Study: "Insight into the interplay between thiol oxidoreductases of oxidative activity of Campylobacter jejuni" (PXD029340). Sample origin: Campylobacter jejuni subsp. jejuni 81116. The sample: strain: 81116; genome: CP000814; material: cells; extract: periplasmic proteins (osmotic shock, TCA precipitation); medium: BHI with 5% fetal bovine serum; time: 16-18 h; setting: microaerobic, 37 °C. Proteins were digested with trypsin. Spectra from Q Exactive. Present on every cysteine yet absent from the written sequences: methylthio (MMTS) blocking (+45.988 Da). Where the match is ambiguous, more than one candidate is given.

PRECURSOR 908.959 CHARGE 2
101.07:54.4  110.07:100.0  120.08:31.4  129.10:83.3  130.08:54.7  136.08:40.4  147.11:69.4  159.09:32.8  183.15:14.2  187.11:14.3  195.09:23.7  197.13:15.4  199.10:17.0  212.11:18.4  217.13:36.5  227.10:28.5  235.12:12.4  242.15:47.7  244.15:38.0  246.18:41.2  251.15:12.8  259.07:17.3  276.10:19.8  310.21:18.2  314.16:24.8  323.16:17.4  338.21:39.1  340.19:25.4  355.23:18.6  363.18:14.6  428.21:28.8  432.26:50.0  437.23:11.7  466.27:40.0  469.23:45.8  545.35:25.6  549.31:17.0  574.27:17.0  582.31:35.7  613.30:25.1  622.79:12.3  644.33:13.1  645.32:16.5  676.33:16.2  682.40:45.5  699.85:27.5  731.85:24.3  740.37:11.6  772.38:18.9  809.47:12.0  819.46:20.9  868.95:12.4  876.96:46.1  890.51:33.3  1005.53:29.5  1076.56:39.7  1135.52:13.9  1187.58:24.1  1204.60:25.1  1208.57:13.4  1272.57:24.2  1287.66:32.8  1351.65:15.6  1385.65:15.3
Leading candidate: [-17.0265]-QLLQM[+15.9949]QADAHHLWVK
Posterior probability: 99%
Mods: cyclisation to pyroglutamate on the N-terminus and oxidation on M5 | Explained intensity: 54% | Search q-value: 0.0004 | Organism: Campylobacter jejuni | Order not fixed by the main ion series: Q1-L3
Annotated peaks: 110.07 immonium H, 147.11 y1, 432.26 y3, 242.15 internal LQ, 876.96 p-CH4SO^2, 682.40 y5, 246.18 y2, 466.27 b4, 1076.56 y9, 338.21 b3, 890.51 y7, 1287.66 y11-CH4SO, 159.09 immonium W, 1005.53 y8, 545.35 y4, 1204.60 y10, 613.30 b5, 731.85 y12-NH3^2, 1272.57 b11, 1187.58 y10-NH3, 819.46 y6, 276.10 internal QM[+15.9949], 355.23 internal LLQ, 310.21 a3, 676.33 y11^2, 1351.65 y11, 197.13 a2, 1385.65 b12, 1135.52 b10, 251.15 internal HL, 437.23 y7-NH3^2, 740.37 y12^2